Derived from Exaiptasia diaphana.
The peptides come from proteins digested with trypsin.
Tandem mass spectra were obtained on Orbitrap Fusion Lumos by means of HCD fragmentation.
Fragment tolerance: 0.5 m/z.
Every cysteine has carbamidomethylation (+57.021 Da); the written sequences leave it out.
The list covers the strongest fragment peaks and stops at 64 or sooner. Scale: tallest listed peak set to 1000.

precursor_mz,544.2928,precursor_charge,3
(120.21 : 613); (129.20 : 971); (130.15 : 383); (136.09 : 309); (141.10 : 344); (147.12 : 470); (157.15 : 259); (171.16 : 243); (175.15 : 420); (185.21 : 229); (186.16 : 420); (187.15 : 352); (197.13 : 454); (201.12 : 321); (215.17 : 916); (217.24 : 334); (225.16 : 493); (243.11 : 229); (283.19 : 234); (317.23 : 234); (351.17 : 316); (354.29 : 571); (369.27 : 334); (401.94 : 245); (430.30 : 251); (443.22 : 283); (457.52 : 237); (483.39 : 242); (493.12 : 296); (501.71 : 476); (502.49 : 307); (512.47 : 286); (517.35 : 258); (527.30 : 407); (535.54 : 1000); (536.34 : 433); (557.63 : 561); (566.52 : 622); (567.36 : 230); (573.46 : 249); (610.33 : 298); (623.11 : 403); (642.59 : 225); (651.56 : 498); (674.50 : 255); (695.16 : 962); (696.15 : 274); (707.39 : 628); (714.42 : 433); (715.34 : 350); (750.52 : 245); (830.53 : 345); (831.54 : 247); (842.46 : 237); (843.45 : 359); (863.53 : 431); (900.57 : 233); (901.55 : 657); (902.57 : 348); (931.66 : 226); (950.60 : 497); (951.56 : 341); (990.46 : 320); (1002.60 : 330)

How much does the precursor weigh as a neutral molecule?
Subtract 1.00728 from the m/z and multiply the result by 3: 1629.857 Da.

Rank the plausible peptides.
ELSGLEAENDGLKKK
Confidence: confident, 99%
Close rivals: none

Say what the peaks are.
mz,ion
147.12,y(1)
573.46,y(5)
401.94,y(7)^2+
931.66,y(8)
1002.60,y(9)
566.52,y(10)^2+
623.11,y(11)^2+
651.56,y(12)^2+
695.16,y(13)^2+
243.11,b(2)
351.17,b(7)^2+
642.59,y(12)-18^2+
215.17,a(2)
501.71,y(9)^2+ or y(14)^3+

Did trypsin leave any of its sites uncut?
The count is 2, after K13 and K14.